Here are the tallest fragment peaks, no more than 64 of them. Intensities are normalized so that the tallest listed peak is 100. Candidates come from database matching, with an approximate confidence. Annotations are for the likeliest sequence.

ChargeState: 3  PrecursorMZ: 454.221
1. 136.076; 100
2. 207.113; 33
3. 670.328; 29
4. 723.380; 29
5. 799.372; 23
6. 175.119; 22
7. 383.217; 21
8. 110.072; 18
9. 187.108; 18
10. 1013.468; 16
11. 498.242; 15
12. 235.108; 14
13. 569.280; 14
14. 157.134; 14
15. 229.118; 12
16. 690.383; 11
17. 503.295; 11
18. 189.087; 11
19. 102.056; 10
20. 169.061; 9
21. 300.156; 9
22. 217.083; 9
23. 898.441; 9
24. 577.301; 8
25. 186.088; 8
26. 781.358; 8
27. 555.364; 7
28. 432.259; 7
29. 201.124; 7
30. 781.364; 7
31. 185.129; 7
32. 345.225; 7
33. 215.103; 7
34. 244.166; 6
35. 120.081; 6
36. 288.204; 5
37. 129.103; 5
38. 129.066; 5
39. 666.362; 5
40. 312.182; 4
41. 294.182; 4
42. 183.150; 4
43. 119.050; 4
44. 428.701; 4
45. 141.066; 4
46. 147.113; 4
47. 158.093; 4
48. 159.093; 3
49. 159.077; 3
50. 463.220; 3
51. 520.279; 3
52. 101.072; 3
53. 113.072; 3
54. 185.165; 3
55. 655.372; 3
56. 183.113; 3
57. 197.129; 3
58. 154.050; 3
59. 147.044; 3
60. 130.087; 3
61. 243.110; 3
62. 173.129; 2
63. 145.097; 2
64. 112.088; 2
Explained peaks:
102.056 imm. E
110.072 imm. H
112.088 imm. R-NH3
136.076 imm. Y
157.134 int AI-CO
158.093 y1-NH3+
175.119 y1+
185.129 int AI
187.108 int DV-CO
201.124 int ID-CO
207.113 a2+
215.103 int DV
229.118 int ID
235.108 b2+
300.156 int AID
312.182 y2+
383.217 y3+
463.220 b4+
498.242 y4+
569.280 y5+
670.328 y6+
781.358 y7-H2O+
799.372 y7+
898.441 y8+
1013.468 y9+
Potential peptides:
#1 YAIDVETADAHR - near certain
Molecular formula: C58H89N17O21
Monoisotopic mass: 1359.6419 Da
From protein: Acetate kinase (ackA, A0ABY3Z043)
Location: 167-178
Species: Streptomyces rimosus
Observed mass: 1359.641 Da
Order taken from the database: Y1-A2

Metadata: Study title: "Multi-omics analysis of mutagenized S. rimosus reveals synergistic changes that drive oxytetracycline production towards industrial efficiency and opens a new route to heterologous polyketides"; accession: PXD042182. The sample material stems from Streptomyces rimosus subsp. rimosus. The sample: material: cells. The sample was digested using trypsin. Acquisition instrument: Q Exactive HF. Processing: isotope clusters collapsed and converted to charge 1; other peaks left as measured.